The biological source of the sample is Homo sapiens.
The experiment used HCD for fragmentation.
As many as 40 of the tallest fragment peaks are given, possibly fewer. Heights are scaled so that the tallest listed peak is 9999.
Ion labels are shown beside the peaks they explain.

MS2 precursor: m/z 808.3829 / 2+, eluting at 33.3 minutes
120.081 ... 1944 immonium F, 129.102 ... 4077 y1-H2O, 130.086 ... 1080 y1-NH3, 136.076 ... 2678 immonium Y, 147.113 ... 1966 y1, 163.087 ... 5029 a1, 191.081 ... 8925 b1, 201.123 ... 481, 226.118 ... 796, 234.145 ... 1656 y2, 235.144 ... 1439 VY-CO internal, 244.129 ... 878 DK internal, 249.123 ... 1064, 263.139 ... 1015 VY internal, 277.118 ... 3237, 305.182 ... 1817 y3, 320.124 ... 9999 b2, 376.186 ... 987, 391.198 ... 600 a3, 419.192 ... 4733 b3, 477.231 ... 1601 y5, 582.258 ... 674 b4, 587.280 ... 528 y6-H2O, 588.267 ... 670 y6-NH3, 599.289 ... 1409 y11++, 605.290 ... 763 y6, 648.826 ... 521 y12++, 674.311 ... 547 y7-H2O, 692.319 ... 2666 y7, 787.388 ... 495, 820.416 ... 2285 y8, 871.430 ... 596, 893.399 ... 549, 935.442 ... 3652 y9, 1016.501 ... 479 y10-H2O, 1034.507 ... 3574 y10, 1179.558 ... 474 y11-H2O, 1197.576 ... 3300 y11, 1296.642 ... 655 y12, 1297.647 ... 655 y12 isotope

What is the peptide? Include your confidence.
(carb)-FEVYVDKSQGDASK
Conf.: very strong

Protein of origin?
Filamin-A (FLNA, P21333), residues 370 to 383.

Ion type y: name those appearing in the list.
y1, y2, y3, y5, y6, y7, y8, y9, y10, y11 and y12.

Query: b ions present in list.
b1, b2, b3 and b4.